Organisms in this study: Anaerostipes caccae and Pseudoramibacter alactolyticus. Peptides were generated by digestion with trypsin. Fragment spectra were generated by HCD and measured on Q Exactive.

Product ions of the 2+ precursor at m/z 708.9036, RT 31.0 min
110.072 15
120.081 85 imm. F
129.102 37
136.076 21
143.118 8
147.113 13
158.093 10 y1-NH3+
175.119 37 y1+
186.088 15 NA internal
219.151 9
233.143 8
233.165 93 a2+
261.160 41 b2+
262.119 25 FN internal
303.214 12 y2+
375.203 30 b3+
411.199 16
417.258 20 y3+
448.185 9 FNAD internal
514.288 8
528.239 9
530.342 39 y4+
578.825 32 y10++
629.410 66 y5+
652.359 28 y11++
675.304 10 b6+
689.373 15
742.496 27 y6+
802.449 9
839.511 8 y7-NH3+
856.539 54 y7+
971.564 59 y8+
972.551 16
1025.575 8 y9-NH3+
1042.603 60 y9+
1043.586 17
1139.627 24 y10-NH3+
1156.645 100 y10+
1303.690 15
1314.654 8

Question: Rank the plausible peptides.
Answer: IFNADNIVLNKR
Chance of being right: 99%

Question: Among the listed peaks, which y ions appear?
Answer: y1, y2, y3, y4, y5, y6, y7, y8, y9, y10 and y11.